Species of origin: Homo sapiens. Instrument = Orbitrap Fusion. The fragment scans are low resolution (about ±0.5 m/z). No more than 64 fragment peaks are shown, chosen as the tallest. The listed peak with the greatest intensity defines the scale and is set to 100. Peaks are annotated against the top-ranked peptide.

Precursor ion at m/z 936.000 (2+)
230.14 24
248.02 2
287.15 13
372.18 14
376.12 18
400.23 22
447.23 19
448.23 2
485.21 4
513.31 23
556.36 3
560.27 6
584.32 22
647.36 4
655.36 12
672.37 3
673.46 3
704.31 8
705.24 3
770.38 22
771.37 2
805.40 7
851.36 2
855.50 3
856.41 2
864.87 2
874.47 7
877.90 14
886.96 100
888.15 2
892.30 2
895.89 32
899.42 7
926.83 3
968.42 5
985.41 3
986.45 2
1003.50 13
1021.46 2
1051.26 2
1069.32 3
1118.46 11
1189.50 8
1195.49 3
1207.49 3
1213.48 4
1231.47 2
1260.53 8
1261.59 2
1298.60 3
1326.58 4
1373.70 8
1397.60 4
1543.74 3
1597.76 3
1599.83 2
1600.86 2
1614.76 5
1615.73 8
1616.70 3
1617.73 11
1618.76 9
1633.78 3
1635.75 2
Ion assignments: 287.15 b1 | 372.18 a2 | 376.12 y1 | 400.23 b2 | 447.23 y2 | 448.23 y2+i | 485.21 a3 | 513.31 b3 | 556.36 a4 | 560.27 y3 | 584.32 b4 | 647.36 y4 | 655.36 b5 | 704.31 y5 | 705.24 y5+i | 770.38 b6 | 771.37 b6+i | 805.40 y6 | 874.47 y7-98 | 886.96 precursor-98^2 | 899.42 b7 | 926.83 precursor-18^2 | 968.42 b8-98 | 1003.50 y8-98 | 1118.46 y9-98 | 1189.50 y10-98 | 1207.49 b10-17 | 1213.48 b11-98 | 1260.53 y11-98 | 1261.59 y11-98+i | 1326.58 b12-98 | 1373.70 y12-98 | 1397.60 b13-98
Call: [TMT6plex]-GILAADES[Phospho]TGSIAK[TMT6plex] (confidence 90%); or [TMT6plex]-GILAADEST[Phospho]GSIAK[TMT6plex] (confidence 10%)
Modifications: a TMT 6/10/11-plex tag on the N-terminus, phosphorylation on S8 and a TMT 6/10/11-plex tag on K14
Explained intensity: 70%
Bonds covered: 13 of 13
Protein: Fructose-bisphosphate aldolase A (ALDOA, P04075)
Species: Homo sapiens
Precursor neutral mass: 1869.985 Da